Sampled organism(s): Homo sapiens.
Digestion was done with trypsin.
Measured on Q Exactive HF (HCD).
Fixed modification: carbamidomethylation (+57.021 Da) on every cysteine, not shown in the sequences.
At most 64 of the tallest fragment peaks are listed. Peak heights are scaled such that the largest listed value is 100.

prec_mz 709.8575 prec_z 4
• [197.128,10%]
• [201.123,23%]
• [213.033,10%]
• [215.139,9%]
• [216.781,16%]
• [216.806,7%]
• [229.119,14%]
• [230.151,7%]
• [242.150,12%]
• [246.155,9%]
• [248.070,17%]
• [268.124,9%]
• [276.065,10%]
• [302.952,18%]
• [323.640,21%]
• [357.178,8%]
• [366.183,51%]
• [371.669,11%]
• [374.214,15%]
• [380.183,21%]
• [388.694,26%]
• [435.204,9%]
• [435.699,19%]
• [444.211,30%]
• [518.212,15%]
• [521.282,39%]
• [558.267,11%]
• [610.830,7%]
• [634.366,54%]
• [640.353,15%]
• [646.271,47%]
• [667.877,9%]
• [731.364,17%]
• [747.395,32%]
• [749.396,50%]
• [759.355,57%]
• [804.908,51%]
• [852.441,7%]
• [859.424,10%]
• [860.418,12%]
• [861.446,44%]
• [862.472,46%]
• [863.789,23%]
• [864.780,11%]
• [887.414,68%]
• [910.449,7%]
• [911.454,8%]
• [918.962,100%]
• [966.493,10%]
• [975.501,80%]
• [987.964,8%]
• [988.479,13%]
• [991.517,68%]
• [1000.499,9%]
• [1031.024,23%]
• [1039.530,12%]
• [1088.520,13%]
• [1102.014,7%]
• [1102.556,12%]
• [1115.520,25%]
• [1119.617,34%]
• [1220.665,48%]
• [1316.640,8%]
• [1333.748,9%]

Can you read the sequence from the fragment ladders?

The precursor ion (m/z 709.8575, charge 4+) has a neutral mass of 2835.401 Da.

The y ladder begins at 19.018 (water plus a proton) and is read from the C-terminus:
y2 246.155: +227.137 = possibly A + R, or L/I + N, or Q + V
y3 374.214: +128.059 = Q
y4 521.282: +147.068 = F
y5 634.366: +113.084 = L/I
y6 749.396: +115.030 = D
y7 862.472: +113.076 = L/I
y8 991.517: +129.045 = E
y9 1119.617: +128.100 = K
y10 1220.665: +101.048 = T
y11 1333.748: +113.083 = L/I
How far from the last y ion to MH+? 1502.66 = a gap that this step does not resolve

The b series goes from the N-terminus, and its starting value is a proton (1.007):
b2 248.070: +247.063 = possibly C(+57.02) + S
b4 518.212: +270.142 = possibly N + R
b5 646.271: +128.059 = Q
b6 759.355: +113.084 = L/I
b7 887.414: +128.059 = Q
b8 1000.499: +113.085 = L/I
b9 1115.520: +115.021 = D

The complement of y 1333.748 lies 388.15 from b 1115.520: a gap that this step does not resolve

These singly charged ions give only part of the sequence: {247.063}{270.142}QLQLD{388.15}LTKELDLFQ{227.137}. Mass does not tell L from I, so L stands for either.

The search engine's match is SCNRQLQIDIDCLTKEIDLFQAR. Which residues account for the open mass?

247.063: SC(cam), 247.063 by calculation
270.142: NR, 270.144 by calculation
388.15: IDC(cam), 388.142 by calculation
227.137: AR, 227.138 by calculation
Total: 2835.401 Da calculated, 2835.401 Da from the precursor.

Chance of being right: 99%
Fragment ions: 918.962 [y15^2] | 975.501 [y16^2] | 991.517 [y8] | 887.414 [b7] | 759.355 [b6] | 634.366 [y5] | 804.908 [y13^2] | 749.396 [y6] | 1220.665 [y10] | 646.271 [b5] | 862.472 [y7] | 861.446 [y14^2] | 521.282 [y4] | 1119.617 [y9] | 747.395 [y12^2] | 444.211 [b7^2] | 1115.520 [b9] | 863.789 [y21^3] | 1031.024 [y17-NH3^2] | 201.123 [ID-CO internal] | 380.183 [b6^2] | 323.640 [b5^2] | 435.699 [b7-NH3^2] | 731.364 [a6] | 248.070 [b2] | 518.212 [b4] | 374.214 [y3] | 229.119 [ID internal] | 242.150 [QL internal] | 1039.530 [y17^2] | 371.669 [b6-NH3^2] | 558.267 [b9^2] | 966.493 [y16-H2O^2] | 276.065 [DC internal] | 859.424 [a7] | 197.128 [LT-H2O internal] | 1000.499 [b8] | 435.204 [b7-H2O^2] | 246.155 [y2] | 1333.748 [y11] | 215.139 [LT internal] | 357.178 [QID internal] | 987.964 [b16^2] | 1102.014 [b18^2] | 230.151 [TK internal] | 910.449 [y15-NH3^2] | 852.441 [y14-H2O^2] | 610.830 [y10^2]